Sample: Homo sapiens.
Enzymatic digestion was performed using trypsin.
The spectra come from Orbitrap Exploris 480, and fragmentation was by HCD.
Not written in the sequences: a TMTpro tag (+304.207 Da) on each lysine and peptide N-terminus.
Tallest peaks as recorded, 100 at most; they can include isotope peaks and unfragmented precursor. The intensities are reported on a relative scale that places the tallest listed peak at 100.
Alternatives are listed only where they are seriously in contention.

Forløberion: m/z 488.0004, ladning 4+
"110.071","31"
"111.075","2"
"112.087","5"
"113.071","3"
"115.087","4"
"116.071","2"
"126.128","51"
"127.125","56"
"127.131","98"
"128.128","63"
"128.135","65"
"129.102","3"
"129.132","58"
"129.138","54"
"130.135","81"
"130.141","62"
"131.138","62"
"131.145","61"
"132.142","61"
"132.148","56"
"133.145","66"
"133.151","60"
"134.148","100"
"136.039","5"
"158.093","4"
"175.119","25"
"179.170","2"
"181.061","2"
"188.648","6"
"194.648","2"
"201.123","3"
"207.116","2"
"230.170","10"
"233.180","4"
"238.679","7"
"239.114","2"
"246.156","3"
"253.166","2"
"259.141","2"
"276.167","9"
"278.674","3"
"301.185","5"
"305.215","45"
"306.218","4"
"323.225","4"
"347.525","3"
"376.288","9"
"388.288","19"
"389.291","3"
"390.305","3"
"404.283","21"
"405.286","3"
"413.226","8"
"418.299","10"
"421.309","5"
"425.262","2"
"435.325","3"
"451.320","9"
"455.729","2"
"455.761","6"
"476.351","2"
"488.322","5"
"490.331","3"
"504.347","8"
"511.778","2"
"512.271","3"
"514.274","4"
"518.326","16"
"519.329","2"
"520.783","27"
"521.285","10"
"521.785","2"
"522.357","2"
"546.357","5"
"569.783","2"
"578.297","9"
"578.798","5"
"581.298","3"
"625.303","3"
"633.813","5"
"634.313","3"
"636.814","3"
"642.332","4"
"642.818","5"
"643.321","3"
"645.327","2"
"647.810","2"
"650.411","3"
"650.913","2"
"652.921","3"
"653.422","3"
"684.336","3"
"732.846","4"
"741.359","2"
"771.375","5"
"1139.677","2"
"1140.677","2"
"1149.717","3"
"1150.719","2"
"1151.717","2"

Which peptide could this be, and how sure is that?
VNM[Oxidation]EDLREQTHTR
Reliability: 0.99

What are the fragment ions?
134.148 -> reporter | 127.131 -> reporter | 130.135 -> reporter | 133.145 -> reporter | 128.135 -> reporter | 128.128 -> reporter | 130.141 -> reporter | 131.138 -> reporter | 132.142 -> reporter | 131.145 -> reporter | 133.151 -> reporter | 129.132 -> reporter | 127.125 -> reporter | 132.148 -> reporter | 129.138 -> reporter | 126.128 -> reporter | 305.215 -> intact tag | 110.071 -> imm H | 520.783 -> y8++ | 175.119 -> y1 | 404.283 -> b1 | 518.326 -> b2 | 521.285 -> y8++ isotope | 376.288 -> a1 | 578.297 -> y9++ | 276.167 -> y2 | 413.226 -> y3 | 771.375 -> y6 | 578.798 -> y9++ isotope | 642.818 -> y10++ | 112.087 -> imm R-NH3 | 633.813 -> y10-H2O++ | 514.274 -> y4 | 158.093 -> y1-NH3 | 642.332 -> y5 | 306.218 -> intact tag isotope | 634.313 -> y10-H2O++ isotope | 643.321 -> y10++ isotope | 512.271 -> y8-NH3++ | 347.525 -> y8+++ | 581.298 -> b7-NH3++ | 490.331 -> a2 | 625.303 -> y5-NH3 | 405.286 -> b1 isotope | 207.116 -> y3++ | 645.327 -> b8-H2O++ | 521.785 -> y8++ 2nd isotope | 455.729 -> y7-NH3++ | 519.329 -> b2 isotope | 569.783 -> y9-NH3++ | 259.141 -> y2-NH3 | 511.778 -> y8-H2O++ | 239.114 -> internal TH | 111.075 -> imm H isotope

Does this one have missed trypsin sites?
After R7; 1 in total.

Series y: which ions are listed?
y1, y2, y3, y4, y5, y6, y8, y9 and y10.

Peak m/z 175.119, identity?
You are looking at y1 at m/z 175.119, which corresponds to the last residue (R), charge 1+.

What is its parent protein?
Septin-6 (SEPTIN6, Q14141), residues 281 to 293 (shared; other genes: 1).